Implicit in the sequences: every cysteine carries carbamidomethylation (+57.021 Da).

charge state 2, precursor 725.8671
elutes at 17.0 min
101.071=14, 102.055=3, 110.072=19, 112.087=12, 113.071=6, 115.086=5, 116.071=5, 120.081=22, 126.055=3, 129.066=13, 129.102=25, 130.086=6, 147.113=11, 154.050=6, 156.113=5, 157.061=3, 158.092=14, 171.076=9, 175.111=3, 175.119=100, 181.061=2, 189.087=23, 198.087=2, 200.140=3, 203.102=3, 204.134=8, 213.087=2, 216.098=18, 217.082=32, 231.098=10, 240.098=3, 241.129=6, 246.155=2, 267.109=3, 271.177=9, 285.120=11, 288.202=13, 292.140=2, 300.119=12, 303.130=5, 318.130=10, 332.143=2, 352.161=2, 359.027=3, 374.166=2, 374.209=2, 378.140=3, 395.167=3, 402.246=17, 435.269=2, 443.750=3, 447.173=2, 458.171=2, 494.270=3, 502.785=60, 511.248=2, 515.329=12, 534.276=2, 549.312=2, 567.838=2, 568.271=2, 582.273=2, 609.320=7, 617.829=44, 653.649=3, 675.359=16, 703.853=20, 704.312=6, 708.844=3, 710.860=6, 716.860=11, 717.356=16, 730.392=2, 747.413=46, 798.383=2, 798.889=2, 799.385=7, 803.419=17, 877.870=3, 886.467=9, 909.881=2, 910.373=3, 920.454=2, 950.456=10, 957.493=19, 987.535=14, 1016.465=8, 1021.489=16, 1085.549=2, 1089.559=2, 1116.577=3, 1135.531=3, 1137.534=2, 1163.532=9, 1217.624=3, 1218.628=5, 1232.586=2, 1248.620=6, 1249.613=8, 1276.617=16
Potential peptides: {"SETETRPTNFIR": "near certain, 99%"}
Molecular formula: C61H99N19O22; Theoretical neutral mass: 1449.7212 Da; Mass error: -1.1 ppm; Share of listed intensity explained: 59%; Bond coverage: 8 of 11; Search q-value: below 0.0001; Neutral mass: 1449.720 Da
Ions assigned: 102.055 (Imm-E), 112.087 (Imm-R-NH3), 120.081 (Imm-F), 158.092 (y1-NH3), 175.119 (y1), 189.087 (a2), 198.087 (TN-H2O internal), 203.102 (ET-CO internal), 213.087 (ET-H2O internal), 216.098 (TN internal), 217.082 (b2), 231.098 (ET internal), 271.177 (y2-NH3), 288.202 (y2), 300.119 (b3-H2O), 318.130 (b3), 332.143 (TET internal), 374.209 (y6^2+), 435.269 (y3), 443.750 (y7-NH3^2+), 447.173 (b4), 494.270 (y8-NH3^2+), 502.785 (y8^2+), 549.312 (y4), 582.273 (b10^2+), 609.320 (y10-NH3^2+), 617.829 (y10^2+), 716.860 (p-H2O^2+), 717.356 (p-NH3^2+), 730.392 (y6-NH3), 747.413 (y6), 987.535 (y8-NH3), 1016.465 (b9), 1116.577 (y9-NH3), 1135.531 (a10), 1163.532 (b10), 1217.624 (y10-NH3), 1248.620 (a11), 1249.613 (a11 iso1), 1276.617 (b11)

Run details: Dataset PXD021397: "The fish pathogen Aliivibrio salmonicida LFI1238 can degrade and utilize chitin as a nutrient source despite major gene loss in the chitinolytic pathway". The sample was obtained from Aliivibrio salmonicida LFI1238. The study tests whether the fish pathogen Aliivibrio salmonicida LFI1238 can degrade and use chitin despite gene decay in its chitinolytic pathway. Proteomics was done on cultures grown on beta-chitin as the sole carbon source, split into supernatant, cell pellet and substrate-bound fractions, to detect the chitinase and lytic polysaccharide monooxygenases. Recorded for this sample: strain: LFI1238; medium: minimal medium with 1% beta-chitin as sole carbon source; time: mid-exponential phase. Peptides were produced with trypsin as the protease. Measured on Q Exactive (HCD).